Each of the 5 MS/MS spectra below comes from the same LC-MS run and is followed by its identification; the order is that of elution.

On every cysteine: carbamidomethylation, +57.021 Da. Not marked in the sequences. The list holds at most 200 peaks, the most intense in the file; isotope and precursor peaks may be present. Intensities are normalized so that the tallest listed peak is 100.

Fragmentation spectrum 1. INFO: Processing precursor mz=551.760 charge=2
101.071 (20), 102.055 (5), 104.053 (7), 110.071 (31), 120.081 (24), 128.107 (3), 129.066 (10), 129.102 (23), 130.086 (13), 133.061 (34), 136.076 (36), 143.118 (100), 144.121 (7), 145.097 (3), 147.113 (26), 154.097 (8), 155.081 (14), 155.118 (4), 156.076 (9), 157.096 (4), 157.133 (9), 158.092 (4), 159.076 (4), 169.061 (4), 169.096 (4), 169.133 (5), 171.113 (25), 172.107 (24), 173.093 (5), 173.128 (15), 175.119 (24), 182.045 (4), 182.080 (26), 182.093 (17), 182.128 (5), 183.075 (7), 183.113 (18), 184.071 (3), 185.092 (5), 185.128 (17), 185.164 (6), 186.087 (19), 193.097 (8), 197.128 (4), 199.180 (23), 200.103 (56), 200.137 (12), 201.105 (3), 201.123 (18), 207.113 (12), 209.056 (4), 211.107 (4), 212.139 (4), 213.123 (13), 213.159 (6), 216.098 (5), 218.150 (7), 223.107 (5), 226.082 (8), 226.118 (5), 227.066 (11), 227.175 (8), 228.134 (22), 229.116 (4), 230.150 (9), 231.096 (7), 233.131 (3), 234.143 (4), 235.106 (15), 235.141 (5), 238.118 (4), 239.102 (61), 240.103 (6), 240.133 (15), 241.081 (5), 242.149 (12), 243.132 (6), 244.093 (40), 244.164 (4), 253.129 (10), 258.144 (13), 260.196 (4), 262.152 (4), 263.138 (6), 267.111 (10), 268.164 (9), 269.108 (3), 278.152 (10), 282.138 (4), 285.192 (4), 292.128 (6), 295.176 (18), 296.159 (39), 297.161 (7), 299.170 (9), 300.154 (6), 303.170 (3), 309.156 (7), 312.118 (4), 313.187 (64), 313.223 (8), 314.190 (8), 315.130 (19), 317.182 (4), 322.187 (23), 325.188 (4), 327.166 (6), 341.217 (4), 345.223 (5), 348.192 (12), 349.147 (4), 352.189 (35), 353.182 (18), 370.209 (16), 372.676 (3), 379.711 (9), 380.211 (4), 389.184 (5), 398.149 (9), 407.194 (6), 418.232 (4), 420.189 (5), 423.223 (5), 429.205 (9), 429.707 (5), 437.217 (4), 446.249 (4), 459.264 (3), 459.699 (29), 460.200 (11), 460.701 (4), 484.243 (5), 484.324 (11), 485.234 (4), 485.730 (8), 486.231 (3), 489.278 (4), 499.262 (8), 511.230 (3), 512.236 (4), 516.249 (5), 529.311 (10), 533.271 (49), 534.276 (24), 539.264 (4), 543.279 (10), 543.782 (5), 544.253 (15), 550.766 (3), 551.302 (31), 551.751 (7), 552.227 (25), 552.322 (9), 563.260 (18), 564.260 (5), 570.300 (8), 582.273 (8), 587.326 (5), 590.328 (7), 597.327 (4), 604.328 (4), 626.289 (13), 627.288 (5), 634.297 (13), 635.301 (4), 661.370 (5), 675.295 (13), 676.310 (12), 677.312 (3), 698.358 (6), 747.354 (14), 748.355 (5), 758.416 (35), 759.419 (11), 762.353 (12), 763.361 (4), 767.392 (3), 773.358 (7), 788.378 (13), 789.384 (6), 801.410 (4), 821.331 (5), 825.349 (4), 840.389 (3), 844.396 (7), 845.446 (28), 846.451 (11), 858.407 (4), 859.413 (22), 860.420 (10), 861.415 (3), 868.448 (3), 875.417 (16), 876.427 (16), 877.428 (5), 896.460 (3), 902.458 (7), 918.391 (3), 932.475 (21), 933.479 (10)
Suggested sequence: DQALMHEMK 90%
Modifications: none; Elemental formula: C45H75N13O15S2; Theoretical neutral mass: 1101.4947 Da
Peak labels:
m/z 244.093: b2
m/z 110.071: imm H
m/z 147.113: y1
m/z 129.102: y1-18
m/z 859.413: y7
m/z 101.071: imm Q
m/z 315.130: b3
m/z 544.253: y4
m/z 130.086: y1-17
m/z 788.378: y6
m/z 675.295: y5
m/z 227.066: b2-17
m/z 278.152: y2
m/z 860.420: y7 M+1
m/z 485.730: y8-17^2+
m/z 226.082: b2-18
m/z 551.751: p^2+
m/z 104.053: imm M
m/z 407.194: y3
m/z 789.384: y6 M+1
m/z 216.098: a2
m/z 389.184: y3-18
m/z 102.055: imm E
m/z 825.349: b7
m/z 485.234: y8-18^2+
m/z 486.231: y8-17^2+ M+1

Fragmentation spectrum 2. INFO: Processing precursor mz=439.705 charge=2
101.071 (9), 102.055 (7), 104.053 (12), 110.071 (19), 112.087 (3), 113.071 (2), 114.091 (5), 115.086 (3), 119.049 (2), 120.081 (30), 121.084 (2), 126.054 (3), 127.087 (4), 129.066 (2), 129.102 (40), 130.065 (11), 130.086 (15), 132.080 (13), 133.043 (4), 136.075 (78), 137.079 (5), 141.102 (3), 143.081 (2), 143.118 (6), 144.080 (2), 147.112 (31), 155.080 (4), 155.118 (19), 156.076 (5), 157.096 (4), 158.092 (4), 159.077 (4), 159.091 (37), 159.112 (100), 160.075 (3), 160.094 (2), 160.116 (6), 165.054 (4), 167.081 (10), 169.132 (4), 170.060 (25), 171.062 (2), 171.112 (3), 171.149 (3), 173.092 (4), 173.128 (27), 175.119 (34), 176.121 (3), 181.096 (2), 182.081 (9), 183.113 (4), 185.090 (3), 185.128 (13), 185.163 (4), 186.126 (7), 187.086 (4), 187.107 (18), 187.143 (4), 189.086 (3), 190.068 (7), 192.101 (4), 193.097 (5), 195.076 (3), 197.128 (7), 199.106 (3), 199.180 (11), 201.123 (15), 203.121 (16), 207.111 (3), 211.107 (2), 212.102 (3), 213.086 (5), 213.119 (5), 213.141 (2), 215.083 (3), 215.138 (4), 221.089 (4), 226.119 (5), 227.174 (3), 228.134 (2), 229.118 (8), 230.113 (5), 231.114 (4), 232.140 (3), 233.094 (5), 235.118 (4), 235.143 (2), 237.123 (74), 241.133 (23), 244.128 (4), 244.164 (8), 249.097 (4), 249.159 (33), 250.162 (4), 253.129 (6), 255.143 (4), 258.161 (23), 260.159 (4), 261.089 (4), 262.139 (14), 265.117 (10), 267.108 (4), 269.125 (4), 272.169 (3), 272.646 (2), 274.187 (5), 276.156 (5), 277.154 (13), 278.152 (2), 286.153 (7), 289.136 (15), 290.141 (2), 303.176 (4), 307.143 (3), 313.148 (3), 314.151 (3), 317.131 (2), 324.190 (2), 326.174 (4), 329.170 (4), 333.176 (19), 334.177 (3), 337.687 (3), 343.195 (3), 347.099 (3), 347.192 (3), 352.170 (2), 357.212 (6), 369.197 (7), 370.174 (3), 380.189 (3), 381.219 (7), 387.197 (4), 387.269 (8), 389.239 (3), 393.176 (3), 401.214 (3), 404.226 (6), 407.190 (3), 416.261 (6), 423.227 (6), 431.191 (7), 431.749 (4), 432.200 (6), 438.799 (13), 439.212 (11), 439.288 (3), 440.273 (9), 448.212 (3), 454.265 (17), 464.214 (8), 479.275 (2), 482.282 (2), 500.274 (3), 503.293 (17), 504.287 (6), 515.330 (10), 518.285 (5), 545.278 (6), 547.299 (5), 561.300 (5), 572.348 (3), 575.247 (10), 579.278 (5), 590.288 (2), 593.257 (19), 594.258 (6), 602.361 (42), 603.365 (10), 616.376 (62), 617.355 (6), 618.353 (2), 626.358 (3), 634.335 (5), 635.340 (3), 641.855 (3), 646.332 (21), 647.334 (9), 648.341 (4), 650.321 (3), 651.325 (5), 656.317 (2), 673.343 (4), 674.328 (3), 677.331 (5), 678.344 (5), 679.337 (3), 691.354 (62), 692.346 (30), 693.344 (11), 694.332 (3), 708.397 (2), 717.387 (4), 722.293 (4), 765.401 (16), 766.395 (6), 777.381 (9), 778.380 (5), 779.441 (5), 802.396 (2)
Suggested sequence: WVEMADK 90%
Modifications: none; Elemental formula: C39H59N9O12S; Theoretical neutral mass: 877.4004 Da
Peak labels:
m/z 129.102: y1-18
m/z 159.091: imm W
m/z 147.112: y1
m/z 258.161: a2
m/z 333.176: y3
m/z 593.257: y5
m/z 130.086: y1-17
m/z 262.139: y2
m/z 104.053: imm M
m/z 575.247: y5-18
m/z 464.214: y4
m/z 431.191: p-17^2+
m/z 102.055: imm E
m/z 286.153: b2
m/z 594.258: y5 M+1
m/z 387.197: a3
m/z 244.128: y2-18
m/z 334.177: y3 M+1
m/z 160.094: imm W M+1

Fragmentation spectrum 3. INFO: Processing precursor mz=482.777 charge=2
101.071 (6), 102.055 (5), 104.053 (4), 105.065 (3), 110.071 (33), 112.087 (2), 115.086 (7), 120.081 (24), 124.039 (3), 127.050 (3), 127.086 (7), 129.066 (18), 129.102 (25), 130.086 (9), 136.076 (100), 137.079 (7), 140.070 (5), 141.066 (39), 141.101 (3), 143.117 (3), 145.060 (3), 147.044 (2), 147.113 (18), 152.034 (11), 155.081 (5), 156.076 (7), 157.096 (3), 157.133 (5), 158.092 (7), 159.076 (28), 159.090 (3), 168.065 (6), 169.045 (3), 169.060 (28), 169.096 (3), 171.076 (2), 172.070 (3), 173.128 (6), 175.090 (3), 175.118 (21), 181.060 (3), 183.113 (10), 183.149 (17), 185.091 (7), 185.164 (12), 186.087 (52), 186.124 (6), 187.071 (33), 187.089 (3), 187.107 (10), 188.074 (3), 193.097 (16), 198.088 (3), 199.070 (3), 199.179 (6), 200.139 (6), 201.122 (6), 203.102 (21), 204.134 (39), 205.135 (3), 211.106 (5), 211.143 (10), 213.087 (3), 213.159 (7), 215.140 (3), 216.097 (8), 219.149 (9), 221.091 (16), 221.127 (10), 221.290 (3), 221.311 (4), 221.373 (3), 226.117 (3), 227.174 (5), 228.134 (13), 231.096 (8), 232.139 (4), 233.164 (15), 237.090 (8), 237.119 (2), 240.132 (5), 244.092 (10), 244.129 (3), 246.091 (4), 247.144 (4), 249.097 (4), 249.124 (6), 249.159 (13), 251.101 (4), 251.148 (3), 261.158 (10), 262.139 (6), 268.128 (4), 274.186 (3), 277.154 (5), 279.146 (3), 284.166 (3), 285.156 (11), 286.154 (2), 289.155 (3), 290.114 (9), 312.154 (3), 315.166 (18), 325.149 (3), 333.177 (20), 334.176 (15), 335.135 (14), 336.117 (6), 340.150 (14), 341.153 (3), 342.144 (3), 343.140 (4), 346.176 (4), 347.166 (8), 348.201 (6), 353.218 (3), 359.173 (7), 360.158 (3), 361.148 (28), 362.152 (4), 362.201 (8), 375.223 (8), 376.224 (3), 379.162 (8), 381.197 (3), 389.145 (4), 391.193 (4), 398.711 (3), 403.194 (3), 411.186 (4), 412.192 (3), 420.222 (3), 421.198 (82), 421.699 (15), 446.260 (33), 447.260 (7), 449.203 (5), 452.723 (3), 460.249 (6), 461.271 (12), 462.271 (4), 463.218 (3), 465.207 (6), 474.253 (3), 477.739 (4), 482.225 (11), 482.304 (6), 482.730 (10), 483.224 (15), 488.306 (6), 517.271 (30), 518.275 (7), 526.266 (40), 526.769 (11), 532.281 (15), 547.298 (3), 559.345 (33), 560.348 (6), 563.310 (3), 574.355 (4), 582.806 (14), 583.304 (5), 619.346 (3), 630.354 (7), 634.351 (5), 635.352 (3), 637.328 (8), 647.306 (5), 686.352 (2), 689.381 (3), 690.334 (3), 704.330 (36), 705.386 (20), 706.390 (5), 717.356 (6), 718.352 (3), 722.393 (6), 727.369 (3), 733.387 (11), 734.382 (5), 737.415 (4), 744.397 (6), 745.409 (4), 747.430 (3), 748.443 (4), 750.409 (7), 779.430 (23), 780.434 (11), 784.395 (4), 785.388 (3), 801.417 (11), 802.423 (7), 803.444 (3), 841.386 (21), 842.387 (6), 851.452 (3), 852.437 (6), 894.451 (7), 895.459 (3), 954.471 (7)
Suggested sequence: LNYIVTNK 90%
Modifications: none; Elemental formula: C44H73N11O13; Theoretical neutral mass: 963.5389 Da
Peak labels:
m/z 136.076: imm Y
m/z 129.102: y1-18
m/z 147.113: y1
m/z 228.134: b2
m/z 461.271: y4
m/z 801.417: b7-17
m/z 261.158: y2
m/z 130.086: y1-17
m/z 362.201: y3
m/z 137.079: imm Y M+1
m/z 802.423: b7-17 M+1
m/z 200.139: a2
m/z 211.106: b2-17
m/z 391.193: b3
m/z 737.415: y6
m/z 574.355: y5
m/z 462.271: y4 M+1
m/z 244.129: y2-17
m/z 851.452: y7
Likely interfering peptide: GQVLPIHGDGSNVR/3 at m/z 483.59, with y1 175.118, b2 186.087, y2 274.186, b3 285.156, y5 532.281, y6 647.306, y7 704.330, y8 841.386, y9 954.471

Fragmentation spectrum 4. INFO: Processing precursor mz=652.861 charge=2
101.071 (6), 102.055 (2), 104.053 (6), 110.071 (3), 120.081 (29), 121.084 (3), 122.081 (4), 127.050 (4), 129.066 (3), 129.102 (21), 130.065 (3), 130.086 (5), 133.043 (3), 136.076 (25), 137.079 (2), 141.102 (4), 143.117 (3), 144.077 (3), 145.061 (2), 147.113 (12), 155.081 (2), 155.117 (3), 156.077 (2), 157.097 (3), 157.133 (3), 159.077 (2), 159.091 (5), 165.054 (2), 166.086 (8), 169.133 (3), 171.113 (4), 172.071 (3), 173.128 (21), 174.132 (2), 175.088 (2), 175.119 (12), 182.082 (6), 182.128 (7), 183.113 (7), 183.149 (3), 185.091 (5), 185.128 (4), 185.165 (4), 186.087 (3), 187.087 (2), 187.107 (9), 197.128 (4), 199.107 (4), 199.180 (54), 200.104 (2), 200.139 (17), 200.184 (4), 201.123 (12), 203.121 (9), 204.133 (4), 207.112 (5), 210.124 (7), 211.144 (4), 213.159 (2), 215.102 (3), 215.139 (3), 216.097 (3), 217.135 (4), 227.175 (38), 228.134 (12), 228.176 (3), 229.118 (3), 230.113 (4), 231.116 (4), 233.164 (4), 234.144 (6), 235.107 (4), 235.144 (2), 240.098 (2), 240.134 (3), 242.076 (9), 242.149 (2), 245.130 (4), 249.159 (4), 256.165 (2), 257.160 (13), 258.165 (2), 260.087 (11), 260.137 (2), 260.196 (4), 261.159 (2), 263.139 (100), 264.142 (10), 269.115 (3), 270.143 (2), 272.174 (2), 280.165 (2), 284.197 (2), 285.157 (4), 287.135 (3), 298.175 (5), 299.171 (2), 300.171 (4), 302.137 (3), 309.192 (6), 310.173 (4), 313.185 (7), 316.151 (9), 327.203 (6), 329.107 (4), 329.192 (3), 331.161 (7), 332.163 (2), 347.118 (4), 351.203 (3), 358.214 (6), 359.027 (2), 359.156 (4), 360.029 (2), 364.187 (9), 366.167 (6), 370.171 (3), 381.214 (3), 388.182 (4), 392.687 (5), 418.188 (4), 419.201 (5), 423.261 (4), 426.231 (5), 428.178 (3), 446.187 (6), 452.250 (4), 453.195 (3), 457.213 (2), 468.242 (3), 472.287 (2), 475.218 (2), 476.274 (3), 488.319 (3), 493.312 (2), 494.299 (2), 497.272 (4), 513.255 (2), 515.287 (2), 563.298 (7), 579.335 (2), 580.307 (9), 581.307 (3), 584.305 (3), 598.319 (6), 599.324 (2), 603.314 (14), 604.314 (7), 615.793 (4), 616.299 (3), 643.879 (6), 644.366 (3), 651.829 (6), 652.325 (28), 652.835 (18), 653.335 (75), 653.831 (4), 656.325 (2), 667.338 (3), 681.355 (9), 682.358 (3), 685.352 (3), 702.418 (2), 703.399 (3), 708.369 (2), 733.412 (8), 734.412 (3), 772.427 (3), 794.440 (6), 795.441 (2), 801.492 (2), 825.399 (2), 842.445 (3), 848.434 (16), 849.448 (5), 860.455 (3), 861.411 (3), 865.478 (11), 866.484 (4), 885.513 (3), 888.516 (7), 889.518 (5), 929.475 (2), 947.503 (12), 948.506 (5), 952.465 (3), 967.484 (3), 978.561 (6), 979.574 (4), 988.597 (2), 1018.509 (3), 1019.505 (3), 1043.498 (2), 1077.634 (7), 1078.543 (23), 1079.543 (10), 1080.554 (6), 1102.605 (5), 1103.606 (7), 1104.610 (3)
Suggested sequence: IIMVDGLSSEIK 99%
Modifications: none; Elemental formula: C57H101N13O19S; Theoretical neutral mass: 1303.7057 Da
Peak labels:
m/z 199.180: a2
m/z 227.175: b2
m/z 1078.543: y10
m/z 129.102: y1-18
m/z 848.434: y8
m/z 947.503: y9
m/z 147.113: y1
m/z 1079.543: y10 M+1
m/z 733.412: y7
m/z 563.298: y5
m/z 358.214: b3
m/z 1080.554: y10 M+2
m/z 104.053: imm M
m/z 948.506: y9 M+1
m/z 130.086: y1-17
m/z 200.184: a2 M+1
m/z 260.196: y2
m/z 228.176: b2 M+1
m/z 734.412: y7 M+1
m/z 476.274: y4
m/z 102.055: imm E

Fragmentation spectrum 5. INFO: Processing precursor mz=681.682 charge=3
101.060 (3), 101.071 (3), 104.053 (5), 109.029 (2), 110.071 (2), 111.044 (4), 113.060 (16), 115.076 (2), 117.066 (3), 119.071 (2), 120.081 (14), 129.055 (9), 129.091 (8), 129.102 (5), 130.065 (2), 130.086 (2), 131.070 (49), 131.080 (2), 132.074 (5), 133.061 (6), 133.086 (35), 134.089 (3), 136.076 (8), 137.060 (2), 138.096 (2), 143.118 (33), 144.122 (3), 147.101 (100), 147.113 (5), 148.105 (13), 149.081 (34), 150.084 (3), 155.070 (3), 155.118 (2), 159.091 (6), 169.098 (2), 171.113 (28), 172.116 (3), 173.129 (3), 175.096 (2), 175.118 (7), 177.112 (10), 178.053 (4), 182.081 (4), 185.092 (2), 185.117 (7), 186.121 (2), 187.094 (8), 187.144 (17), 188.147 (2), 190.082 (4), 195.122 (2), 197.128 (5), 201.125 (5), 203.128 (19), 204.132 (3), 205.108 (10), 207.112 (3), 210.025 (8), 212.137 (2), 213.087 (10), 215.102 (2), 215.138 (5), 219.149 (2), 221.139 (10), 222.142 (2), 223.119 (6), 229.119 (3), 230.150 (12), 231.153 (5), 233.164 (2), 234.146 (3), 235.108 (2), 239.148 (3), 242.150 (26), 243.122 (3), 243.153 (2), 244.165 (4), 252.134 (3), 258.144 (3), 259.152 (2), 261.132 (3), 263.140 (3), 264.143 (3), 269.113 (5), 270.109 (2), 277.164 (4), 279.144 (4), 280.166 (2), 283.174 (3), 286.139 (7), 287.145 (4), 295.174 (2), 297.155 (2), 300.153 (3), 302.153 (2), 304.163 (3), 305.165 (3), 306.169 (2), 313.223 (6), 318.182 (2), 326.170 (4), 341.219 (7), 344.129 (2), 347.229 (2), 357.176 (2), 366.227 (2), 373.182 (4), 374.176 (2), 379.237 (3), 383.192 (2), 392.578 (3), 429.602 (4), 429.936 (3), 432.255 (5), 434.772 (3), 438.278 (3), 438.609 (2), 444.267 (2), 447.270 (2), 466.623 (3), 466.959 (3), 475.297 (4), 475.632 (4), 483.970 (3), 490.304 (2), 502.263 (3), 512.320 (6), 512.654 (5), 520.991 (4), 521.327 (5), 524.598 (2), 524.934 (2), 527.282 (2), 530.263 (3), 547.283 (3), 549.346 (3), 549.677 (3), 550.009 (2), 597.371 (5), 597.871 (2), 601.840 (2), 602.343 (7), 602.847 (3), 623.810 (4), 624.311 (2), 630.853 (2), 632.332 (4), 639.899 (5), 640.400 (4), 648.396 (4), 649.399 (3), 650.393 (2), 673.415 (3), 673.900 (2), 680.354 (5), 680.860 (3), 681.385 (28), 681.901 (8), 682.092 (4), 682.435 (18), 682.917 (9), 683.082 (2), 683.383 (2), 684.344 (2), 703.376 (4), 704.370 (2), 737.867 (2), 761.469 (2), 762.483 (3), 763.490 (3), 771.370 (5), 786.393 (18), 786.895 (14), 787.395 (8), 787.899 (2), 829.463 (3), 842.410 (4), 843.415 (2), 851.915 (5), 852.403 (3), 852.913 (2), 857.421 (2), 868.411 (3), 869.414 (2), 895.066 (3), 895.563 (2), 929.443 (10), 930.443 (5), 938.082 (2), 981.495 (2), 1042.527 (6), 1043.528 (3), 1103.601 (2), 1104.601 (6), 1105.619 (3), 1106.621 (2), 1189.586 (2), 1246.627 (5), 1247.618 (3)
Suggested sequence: GLAVMPDLGFLSASHDGSIR 99%
Modifications: none; Elemental formula: C89H143N25O28S; Theoretical neutral mass: 2042.0255 Da
Peak labels:
m/z 143.118: a2
m/z 171.113: b2
m/z 242.150: b3
m/z 786.393: y15^2+
m/z 120.081: imm F
m/z 786.895: y15^2+ M+1
m/z 929.443: y9
m/z 787.395: y15^2+ M+2
m/z 286.139: int(DLG)
m/z 341.219: b4
m/z 175.118: y1
m/z 1042.527: y10
m/z 313.223: a4
m/z 930.443: y9 M+1
m/z 432.255: y4
m/z 1246.627: y12
m/z 851.915: y16^2+
m/z 104.053: imm M
m/z 771.370: y7
m/z 326.170: int(PDL)
m/z 623.810: y12^2+
m/z 842.410: y8
m/z 144.122: a2 M+1
m/z 172.116: b2 M+1
m/z 547.283: y5
m/z 1043.528: y10 M+1
m/z 530.263: y5-17
m/z 258.144: int(GSI)
m/z 1189.586: y11
m/z 624.311: y12^2+ M+1
m/z 843.415: y8 M+1
m/z 302.153: int(AVM)
m/z 383.192: int(PDLG)
m/z 737.867: y14^2+
m/z 684.344: b7
m/z 344.129: int(MPD)
m/z 787.899: y15^2+ M+3
m/z 243.153: b3 M+1
m/z 110.071: imm H
m/z 318.182: int(LGF)

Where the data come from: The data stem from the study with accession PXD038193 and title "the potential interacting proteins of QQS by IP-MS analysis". The sample analysed here came from Arabidopsis thaliana. The study looks for proteins that interact with QQS in Arabidopsis anthers at flower stages 12-15. Anthers from plants overexpressing tagged QQS (35S:QQS-Flag or 35S:QQS-GFP) and from wild type were immunoprecipitated with anti-FLAG or anti-GFP and analysed by MS. Wild type serves as the background control for each tag. Recorded for this sample: material: anthers; time: flower stage 12-15; genotype: QQS overexpression (35S:QQS-GFP); extract: anti-GFP immunoprecipitation. The protease used was trypsin. MS2 spectra: HCD, acquired on LTQ.